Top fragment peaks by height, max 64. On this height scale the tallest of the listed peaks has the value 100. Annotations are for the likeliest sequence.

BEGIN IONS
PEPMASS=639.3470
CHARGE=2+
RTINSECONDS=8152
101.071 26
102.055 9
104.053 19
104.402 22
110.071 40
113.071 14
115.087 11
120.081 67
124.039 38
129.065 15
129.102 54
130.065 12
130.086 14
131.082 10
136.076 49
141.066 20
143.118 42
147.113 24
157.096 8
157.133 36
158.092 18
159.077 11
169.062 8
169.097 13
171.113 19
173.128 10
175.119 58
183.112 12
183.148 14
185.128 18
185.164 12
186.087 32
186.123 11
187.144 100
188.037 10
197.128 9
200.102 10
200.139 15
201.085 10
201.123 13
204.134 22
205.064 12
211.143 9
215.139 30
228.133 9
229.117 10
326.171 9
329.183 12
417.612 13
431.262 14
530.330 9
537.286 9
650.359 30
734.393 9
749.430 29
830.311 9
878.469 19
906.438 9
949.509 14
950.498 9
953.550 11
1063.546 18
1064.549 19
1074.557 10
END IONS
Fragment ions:
175.119: y1 +R
650.359: y5
749.430: y6 +V
878.469: y7 +E
949.509: y8 +A
1063.546: y9 +N
215.139: b2 +TL
329.183: b3 +N
158.092: y1-17
197.128: b2-18
187.144: a2
101.071: immonium Q
102.055: immonium E
136.076: immonium Y
1064.549: y9 13C
Sequence: TLNAEVYAQLR (0.99)
Molecular formula: C56H92N16O18
Precursor mass error: +1.5 ppm
Explained intensity: 34%
Bond coverage: 6 of 10
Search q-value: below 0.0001
Neutral mass: 1276.679 Da
Order not shown by the fragments: T1-L2, Y7-L10

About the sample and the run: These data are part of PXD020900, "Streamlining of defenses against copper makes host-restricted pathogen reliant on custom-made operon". This sample is of Bordetella bronchiseptica origin. Sample details: material: cells; medium: Stainer-Scholte medium. Digest: trypsin. Acquisition instrument: Q Exactive.